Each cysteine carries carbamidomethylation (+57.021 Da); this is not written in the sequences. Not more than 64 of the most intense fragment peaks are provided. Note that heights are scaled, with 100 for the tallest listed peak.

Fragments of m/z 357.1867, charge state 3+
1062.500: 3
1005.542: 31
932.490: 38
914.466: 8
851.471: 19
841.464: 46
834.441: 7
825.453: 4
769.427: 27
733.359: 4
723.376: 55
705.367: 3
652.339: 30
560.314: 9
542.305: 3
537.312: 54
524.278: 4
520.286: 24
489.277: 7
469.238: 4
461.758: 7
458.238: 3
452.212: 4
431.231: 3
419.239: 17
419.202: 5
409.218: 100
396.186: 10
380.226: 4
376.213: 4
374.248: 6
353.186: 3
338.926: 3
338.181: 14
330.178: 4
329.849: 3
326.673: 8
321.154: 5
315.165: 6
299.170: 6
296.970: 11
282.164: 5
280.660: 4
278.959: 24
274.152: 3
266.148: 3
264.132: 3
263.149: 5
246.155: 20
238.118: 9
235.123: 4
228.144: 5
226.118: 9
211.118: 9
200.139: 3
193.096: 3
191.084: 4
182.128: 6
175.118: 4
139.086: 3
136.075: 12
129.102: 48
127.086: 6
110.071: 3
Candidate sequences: {"M[Oxidation]AKADKARY": "99%"}
Mods: oxidation on M1; Precursor error: -0.3 ppm; Share of listed intensity explained: 46%; Bonds covered: 7 of 8; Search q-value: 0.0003; Precursor neutral mass: 1068.538 Da; Stretches of unproven order: R8-Y9
Annotation:
1062.500: 3 "none"
1005.542: 31 "none"
932.490: 38 "none"
914.466: 8 "none"
851.471: 19 "y7"
841.464: 46 "none"
834.441: 7 "y7-NH3"
825.453: 4 "none"
769.427: 27 "none"
733.359: 4 "none"
723.376: 55 "y6"
705.367: 3 "y6-H2O"
652.339: 30 "y5"
560.314: 9 "none"
542.305: 3 "none"
537.312: 54 "y4"
524.278: 4 "none"
520.286: 24 "y4-NH3"
489.277: 7 "none"
469.238: 4 "b5-CH4SO"
461.758: 7 "y8++"
458.238: 3 "none"
452.212: 4 "none"
431.231: 3 "none"
419.239: 17 "none"
419.202: 5 "none"
409.218: 100 "y3"
396.186: 10 "none"
380.226: 4 "none"
376.213: 4 "none"
374.248: 6 "none"
353.186: 3 "y6-H2O++"
338.926: 3 "none"
338.181: 14 "y2"
330.178: 4 "none"
329.849: 3 "none"
326.673: 8 "y5++"
321.154: 5 "y2-NH3"
315.165: 6 "int(KAD)"
299.170: 6 "none"
296.970: 11 "none"
282.164: 5 "none"
280.660: 4 "none"
278.959: 24 "none"
274.152: 3 "none"
266.148: 3 "none"
264.132: 3 "none"
263.149: 5 "none"
246.155: 20 "none"
238.118: 9 "none"
235.123: 4 "none"
228.144: 5 "int(AR)"
226.118: 9 "none"
211.118: 9 "none"
200.139: 3 "int(AK)"
193.096: 3 "none"
191.084: 4 "a2"
182.128: 6 "none"
175.118: 4 "none"
139.086: 3 "none"
136.075: 12 "immonium Y"
129.102: 48 "none"
127.086: 6 "none"
110.071: 3 "none"

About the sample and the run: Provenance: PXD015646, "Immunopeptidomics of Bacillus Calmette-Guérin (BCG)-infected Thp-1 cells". Experimental condition: organism: Homo sapiens infected with Mycobacterium bovis BCG; strain: THP-1; material: macrophage-like cells (PMA-differentiated); treatment: infection with BCG-GFP; extract: HLA class I-bound peptides (W6/32 immunoprecipitation); fraction: pooled odd HPLC fractions. The spectra come from peptides that were not subjected to protease digestion. Data acquired on Orbitrap Fusion Lumos.